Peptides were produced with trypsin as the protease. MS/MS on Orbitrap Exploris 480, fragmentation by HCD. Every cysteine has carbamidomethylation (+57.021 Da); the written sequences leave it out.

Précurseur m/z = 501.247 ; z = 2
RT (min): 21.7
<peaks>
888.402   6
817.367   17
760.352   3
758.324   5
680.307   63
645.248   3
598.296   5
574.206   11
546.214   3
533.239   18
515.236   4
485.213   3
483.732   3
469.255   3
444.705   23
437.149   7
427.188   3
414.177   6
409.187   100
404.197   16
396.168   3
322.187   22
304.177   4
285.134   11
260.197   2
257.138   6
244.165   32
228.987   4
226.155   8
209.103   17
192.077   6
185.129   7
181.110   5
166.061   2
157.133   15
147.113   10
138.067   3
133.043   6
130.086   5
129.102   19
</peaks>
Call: LAHFECPK [99%]
PTMs: only the fixed ones
Formula: C45H68N12O12S
Theoretical neutral mass: 1000.4800 Da
Share of listed intensity explained: 92%
Bond coverage: 7 of 7
Neutral mass: 1000.479 Da
Order not fixed by the main ion series: none
Marked peaks: 409.187 (y6(2+)), 680.307 (y5), 244.165 (y2), 444.705 (y7(2+)), 322.187 (b3), 129.102 (y1-H2O), 533.239 (y4), 817.367 (y6), 209.103 (int(AH)), 404.197 (y3), 157.133 (a2), 574.206 (int(HFEC)), 285.134 (int(HF)), 147.113 (y1), 226.155 (y2-H2O), 437.149 (int(FEC)), 185.129 (b2), 888.402 (y7), 257.138 (int(HF-CO)), 133.043 (imm(C(cam))), 414.177 (int(HFE)), 130.086 (y1-NH3), 758.324 (b6), 181.110 (int(AH-CO)), 598.296 (b5), 304.177 (b3-H2O), 469.255 (b4), 396.168 (int(HFE-H2O)), 485.213 (int(AHFE))